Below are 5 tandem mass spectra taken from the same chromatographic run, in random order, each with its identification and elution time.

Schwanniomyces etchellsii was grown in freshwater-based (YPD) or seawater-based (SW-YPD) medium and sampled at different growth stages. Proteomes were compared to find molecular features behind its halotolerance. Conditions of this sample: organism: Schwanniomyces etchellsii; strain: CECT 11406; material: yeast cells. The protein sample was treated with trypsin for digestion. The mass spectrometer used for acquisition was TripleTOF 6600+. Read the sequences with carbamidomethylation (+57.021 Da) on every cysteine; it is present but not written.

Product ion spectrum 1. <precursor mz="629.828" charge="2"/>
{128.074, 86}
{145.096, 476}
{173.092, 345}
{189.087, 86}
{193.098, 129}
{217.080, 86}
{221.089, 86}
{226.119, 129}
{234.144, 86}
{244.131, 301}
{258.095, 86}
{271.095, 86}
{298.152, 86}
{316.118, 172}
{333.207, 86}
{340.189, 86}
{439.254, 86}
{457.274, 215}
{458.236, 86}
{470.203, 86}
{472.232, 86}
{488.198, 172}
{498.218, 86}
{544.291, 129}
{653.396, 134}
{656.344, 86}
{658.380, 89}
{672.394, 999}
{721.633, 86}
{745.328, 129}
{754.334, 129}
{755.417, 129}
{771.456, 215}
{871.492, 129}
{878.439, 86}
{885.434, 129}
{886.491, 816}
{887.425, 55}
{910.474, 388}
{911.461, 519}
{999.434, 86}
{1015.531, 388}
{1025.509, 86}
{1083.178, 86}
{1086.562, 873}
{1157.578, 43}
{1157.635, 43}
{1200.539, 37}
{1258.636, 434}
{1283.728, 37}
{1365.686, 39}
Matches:
1) TAAEDVPIEVSK	99%
Fragment assignments: 145.096 -> a2 | 173.092 -> b2 | 226.119 -> b3-H2O | 234.144 -> y2 | 244.131 -> b3 | 333.207 -> y3 | 439.254 -> internal VPIE | 488.198 -> b5 | 672.394 -> y6 | 771.456 -> y7 | 886.491 -> y8 | 1015.531 -> y9 | 1025.509 -> b10 | 1086.562 -> y10
RT (min): 14.2

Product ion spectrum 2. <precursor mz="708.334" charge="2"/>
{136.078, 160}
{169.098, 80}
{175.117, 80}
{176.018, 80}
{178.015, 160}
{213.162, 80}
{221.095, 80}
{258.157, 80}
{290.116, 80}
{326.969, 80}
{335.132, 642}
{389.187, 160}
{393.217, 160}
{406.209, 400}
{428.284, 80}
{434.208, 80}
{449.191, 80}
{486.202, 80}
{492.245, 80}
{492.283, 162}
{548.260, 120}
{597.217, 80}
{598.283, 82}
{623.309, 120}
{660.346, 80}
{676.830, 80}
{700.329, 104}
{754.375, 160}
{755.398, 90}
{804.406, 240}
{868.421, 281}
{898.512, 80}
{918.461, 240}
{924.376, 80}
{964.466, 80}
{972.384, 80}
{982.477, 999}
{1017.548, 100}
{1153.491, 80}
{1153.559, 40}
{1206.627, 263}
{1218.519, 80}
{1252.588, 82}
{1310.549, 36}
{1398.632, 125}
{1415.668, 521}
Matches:
1) YGNVNNDFVM(ox)VK	99%
Fragment assignments: 136.078 -> immonium Y | 221.095 -> b2 | 335.132 -> b3 | 393.217 -> y3 | 406.209 -> a4 | 428.284 -> y4-CH4SO | 434.208 -> b4 | 492.283 -> y4 | 598.283 -> y10 2+ | 754.375 -> y6 | 868.421 -> y7 | 918.461 -> y8-CH4SO | 924.376 -> b8 | 964.466 -> y8-H2O | 982.477 -> y8 | 1252.588 -> y11
RT (min): 17.0

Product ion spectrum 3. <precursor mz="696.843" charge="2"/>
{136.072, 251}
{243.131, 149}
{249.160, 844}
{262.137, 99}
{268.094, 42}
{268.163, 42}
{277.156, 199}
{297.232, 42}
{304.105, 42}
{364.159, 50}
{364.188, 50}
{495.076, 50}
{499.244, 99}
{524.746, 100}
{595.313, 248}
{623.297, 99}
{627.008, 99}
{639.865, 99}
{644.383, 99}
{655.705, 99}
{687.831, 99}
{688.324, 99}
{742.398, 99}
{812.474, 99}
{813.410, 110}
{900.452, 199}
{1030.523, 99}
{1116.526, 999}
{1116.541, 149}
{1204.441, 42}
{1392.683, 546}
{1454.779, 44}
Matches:
1) YISESAFPHVDK	99%
Fragment assignments: 249.160 -> a2 | 262.137 -> y2 | 277.156 -> b2 | 364.188 -> b3 | 595.313 -> y5 | 687.831 -> precursor-H2O 2+ | 688.324 -> precursor-NH3 2+ | 742.398 -> y6 | 813.410 -> y7 | 900.452 -> y8 | 1116.526 -> y10
RT (min): 16.1

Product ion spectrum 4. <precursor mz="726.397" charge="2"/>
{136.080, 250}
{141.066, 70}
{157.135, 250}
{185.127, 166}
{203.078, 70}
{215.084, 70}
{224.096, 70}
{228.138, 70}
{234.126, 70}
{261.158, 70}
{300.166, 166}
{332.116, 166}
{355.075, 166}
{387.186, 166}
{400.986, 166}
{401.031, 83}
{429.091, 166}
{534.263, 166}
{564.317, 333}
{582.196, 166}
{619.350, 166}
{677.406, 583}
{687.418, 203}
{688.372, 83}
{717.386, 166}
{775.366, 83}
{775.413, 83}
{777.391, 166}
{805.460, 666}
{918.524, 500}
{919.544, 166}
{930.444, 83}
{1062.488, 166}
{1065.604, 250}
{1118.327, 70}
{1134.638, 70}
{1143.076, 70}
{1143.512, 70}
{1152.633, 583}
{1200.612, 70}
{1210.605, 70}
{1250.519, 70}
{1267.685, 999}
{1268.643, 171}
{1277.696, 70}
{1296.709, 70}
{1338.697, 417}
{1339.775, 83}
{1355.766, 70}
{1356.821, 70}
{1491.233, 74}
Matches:
1) IADSFLQLFLER	99%
Fragment assignments: 157.135 -> a2 | 185.127 -> b2 | 387.186 -> b4 | 534.263 -> b5 | 564.317 -> y4 | 677.406 -> y5 | 717.386 -> precursor-H2O 2+ | 775.413 -> b7 | 805.460 -> y6 | 918.524 -> y7 | 1065.604 -> y8 | 1134.638 -> y9-H2O | 1152.633 -> y9 | 1267.685 -> y10 | 1277.696 -> b11 | 1338.697 -> y11
RT (min): 40.6

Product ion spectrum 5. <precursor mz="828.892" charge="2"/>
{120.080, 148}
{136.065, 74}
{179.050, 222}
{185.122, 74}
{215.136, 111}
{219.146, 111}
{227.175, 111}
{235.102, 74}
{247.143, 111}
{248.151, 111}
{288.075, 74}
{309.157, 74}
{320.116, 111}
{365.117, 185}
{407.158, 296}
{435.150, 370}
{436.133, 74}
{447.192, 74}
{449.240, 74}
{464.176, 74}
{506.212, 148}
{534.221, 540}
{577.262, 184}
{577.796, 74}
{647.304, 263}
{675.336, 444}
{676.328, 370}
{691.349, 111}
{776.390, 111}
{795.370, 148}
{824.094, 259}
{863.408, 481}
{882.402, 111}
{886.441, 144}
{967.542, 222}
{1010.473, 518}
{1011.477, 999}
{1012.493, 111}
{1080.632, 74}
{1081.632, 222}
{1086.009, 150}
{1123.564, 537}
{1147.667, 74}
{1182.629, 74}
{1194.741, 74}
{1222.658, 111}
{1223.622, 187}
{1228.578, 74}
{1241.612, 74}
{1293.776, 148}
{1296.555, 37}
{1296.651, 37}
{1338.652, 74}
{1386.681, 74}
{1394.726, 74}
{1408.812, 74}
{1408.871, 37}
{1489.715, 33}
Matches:
1) DGDFVIFSTPENSTK	99%
Fragment assignments: 120.080 -> immonium F | 407.158 -> a4 | 435.150 -> b4 | 449.240 -> y4 | 534.221 -> b5 | 647.304 -> b6 | 675.336 -> y6 | 776.390 -> y7 | 863.408 -> y8 | 1010.473 -> y9 | 1123.564 -> y10
RT (min): 26.5